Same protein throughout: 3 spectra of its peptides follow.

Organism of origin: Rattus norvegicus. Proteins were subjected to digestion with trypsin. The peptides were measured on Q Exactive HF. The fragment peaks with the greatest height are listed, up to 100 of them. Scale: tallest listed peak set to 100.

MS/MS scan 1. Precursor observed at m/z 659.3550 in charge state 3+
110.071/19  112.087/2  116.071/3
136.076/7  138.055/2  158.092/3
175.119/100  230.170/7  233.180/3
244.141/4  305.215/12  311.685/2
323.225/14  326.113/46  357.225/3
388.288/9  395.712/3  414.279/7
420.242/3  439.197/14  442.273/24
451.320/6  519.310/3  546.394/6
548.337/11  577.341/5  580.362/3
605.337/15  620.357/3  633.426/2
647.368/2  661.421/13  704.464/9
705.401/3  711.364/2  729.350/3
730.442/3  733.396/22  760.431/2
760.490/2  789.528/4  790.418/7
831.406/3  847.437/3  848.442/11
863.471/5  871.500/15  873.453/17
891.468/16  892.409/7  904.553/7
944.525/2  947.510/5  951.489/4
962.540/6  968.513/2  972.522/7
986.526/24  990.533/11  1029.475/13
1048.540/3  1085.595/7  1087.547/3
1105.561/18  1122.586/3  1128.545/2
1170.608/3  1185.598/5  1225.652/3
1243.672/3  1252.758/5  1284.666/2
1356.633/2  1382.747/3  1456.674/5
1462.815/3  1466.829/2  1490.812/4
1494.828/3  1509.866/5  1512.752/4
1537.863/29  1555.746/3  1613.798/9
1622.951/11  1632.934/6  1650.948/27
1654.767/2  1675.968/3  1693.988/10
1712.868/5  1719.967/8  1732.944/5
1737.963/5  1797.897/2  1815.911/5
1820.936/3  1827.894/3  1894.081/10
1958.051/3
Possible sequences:
* [+304.2071]-HYQGTVDK[+304.2071]LC[+47.9847]R, 0.90
Annotated peaks: 175.12 -> y1, 326.11 -> y2, 439.20 -> y3, 871.50 -> y4, 986.53 -> y5, 1085.60 -> y6, 1243.67 -> y8, 442.27 -> b1, 605.34 -> b2, 733.40 -> b3, 790.42 -> b4, 395.71 -> b4^2+, 891.47 -> b5, 990.53 -> b6, 1105.56 -> b7, 1537.86 -> b8, 1650.95 -> b9, 158.09 -> y1-NH3, 968.51 -> y5-H2O, 1225.65 -> y8-H2O, 873.45 -> b5-H2O, 972.52 -> b6-H2O, 1087.55 -> b7-H2O, 760.43 -> b8-H2O^2+, 1632.93 -> b9-H2O, 414.28 -> a1, 577.34 -> a2, 705.40 -> a3, 863.47 -> a5, 962.54 -> a6, 1509.87 -> a8, 1622.95 -> a9, 546.39 -> internal K[+304.2071]L, 548.34 -> internal DK[+304.2071], 661.42 -> internal DK[+304.2071]L, 760.49 -> internal VDK[+304.2071]L, 110.07 -> immonium H, 112.09 -> immonium R-NH3, 136.08 -> immonium Y, 305.22 -> whole tag

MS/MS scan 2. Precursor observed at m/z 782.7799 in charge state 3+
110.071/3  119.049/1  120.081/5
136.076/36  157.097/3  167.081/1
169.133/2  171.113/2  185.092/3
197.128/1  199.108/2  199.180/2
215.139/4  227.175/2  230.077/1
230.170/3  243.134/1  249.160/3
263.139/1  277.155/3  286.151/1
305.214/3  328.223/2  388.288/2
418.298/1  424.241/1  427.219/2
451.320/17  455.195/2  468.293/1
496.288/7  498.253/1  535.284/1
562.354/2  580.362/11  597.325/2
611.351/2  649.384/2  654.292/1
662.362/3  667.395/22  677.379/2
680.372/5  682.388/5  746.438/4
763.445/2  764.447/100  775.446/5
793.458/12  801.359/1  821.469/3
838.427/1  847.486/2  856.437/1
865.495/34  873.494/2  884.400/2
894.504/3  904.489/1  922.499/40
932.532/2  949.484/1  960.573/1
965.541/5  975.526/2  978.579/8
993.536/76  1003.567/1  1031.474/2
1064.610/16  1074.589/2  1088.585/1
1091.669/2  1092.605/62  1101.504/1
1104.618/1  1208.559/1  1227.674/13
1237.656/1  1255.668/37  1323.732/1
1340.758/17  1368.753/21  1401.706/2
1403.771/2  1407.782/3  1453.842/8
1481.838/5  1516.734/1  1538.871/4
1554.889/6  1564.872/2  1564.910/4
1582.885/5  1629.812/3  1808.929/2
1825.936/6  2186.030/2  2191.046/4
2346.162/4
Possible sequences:
* REPLPSLEAVYLITPSEK[+304.2071], 0.99
Annotated peaks: 451.32 -> y1, 580.36 -> y2, 667.40 -> y3, 764.45 -> y4, 865.50 -> y5, 978.58 -> y6, 1091.67 -> y7, 286.15 -> b2, 496.29 -> b4, 680.37 -> b6, 793.46 -> b7, 922.50 -> b8, 993.54 -> b9, 1092.61 -> b10, 1255.67 -> b11, 1368.75 -> b12, 1481.84 -> b13, 1582.89 -> b14, 562.35 -> y2-H2O, 649.38 -> y3-H2O, 746.44 -> y4-H2O, 847.49 -> y5-H2O, 424.24 -> y5-H2O^2+, 960.57 -> y6-H2O, 662.36 -> b6-H2O, 775.45 -> b7-H2O, 904.49 -> b8-H2O, 975.53 -> b9-H2O, 1074.59 -> b10-H2O, 1237.66 -> b11-H2O, 1564.87 -> b14-H2O, 468.29 -> a4, 894.50 -> a8, 965.54 -> a9, 1064.61 -> a10, 1227.67 -> a11, 1340.76 -> a12, 1453.84 -> a13, 1554.89 -> a14, 157.10 -> internal PS-CO, 167.08 -> internal PS-H2O, 171.11 -> internal AV, 185.09 -> internal PS, 197.13 -> internal IT-H2O, 199.11 -> internal TP, 199.18 -> internal LI-CO, 215.14 -> internal IT, 227.18 -> internal LI, 243.13 -> internal LE, 249.16 -> internal YL-CO, 263.14 -> internal VY, 277.16 -> internal YL, 328.22 -> internal LIT, 427.22 -> internal PSLE, 498.25 -> internal PSLEA, 597.33 -> internal PSLEAV, 136.08 -> immonium Y, 305.21 -> whole tag

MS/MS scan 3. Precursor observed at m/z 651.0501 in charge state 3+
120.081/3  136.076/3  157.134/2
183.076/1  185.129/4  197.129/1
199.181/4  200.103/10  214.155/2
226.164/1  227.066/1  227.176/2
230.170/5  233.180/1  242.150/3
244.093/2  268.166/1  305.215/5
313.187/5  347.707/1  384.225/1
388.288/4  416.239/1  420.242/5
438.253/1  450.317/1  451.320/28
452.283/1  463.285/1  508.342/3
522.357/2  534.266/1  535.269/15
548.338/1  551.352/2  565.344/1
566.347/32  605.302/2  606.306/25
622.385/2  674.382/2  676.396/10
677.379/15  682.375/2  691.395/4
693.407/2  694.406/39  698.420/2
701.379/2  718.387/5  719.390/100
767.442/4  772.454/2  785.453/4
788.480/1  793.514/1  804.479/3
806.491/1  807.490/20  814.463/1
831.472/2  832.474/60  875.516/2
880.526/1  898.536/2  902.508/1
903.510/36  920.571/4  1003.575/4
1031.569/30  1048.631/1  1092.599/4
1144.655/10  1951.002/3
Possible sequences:
* [+304.2071]-DN[+0.9840]ALLAQLIQDK[+304.2071], 0.99
Annotated peaks: 451.32 -> y1, 226.16 -> y1^2+, 566.35 -> y2, 694.41 -> y3, 347.71 -> y3^2+, 807.49 -> y4, 920.57 -> y5, 1048.63 -> y6, 420.24 -> b1, 535.27 -> b2, 606.31 -> b3, 719.39 -> b4, 832.47 -> b5, 903.51 -> b6, 1031.57 -> b7, 1144.66 -> b8, 548.34 -> y2-H2O, 676.40 -> y3-H2O, 677.38 -> y3-NH3, 701.38 -> b4-H2O, 814.46 -> b5-H2O, 691.40 -> a4, 804.48 -> a5, 875.52 -> a6, 1003.58 -> a7, 157.13 -> internal AL-CO, 185.13 -> internal AL, 199.18 -> internal LL-CO, 200.10 -> internal AQ, 214.16 -> internal QL-CO, 227.18 -> internal LL, 242.15 -> internal QL, 244.09 -> internal QD, 313.19 -> internal LAQ, 305.22 -> whole tag

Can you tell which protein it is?
Syntaxin-binding protein 1 (Stxbp1, P61765).

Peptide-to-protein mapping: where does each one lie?
REPLPSLEAVYLITPSEK (65-82), DNALLAQLIQDK (197-208), HYQGTVDKLCR (357-367).

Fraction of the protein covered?
They cover 41 of 594 residues (7%).